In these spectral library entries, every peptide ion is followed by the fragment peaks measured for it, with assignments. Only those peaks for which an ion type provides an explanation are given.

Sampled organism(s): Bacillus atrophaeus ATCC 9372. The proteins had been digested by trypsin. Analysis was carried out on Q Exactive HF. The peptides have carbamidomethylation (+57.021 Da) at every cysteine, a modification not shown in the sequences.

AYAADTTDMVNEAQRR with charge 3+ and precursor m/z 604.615
pic 136.076 / 63 [imm(Y)]
pic 175.119 / 7 [y1]
pic 207.112 / 75 [a2]
pic 214.117 / 3 [int(VN)]
pic 217.080 / 3 [int(DT)]
pic 235.107 / 34 [b2]
pic 306.144 / 10 [b3]
pic 502.259 / 33 [y8^2+]
pic 559.774 / 3 [y9^2+]
pic 610.294 / 5 [y10^2+]
pic 660.819 / 35 [y11^2+]
pic 709.820 / 4 [y12-NH3^2+]
pic 718.331 / 31 [y12^2+]
pic 753.850 / 44 [y13^2+]
pic 756.377 / 5 [y6-NH3]
pic 780.857 / 6 [y14-NH3^2+]
pic 789.370 / 100 [y14^2+]
pic 855.443 / 4 [y7-NH3]
pic 870.899 / 3 [y15^2+]
pic 986.477 / 4 [y8-NH3]
Match confidence: almost certain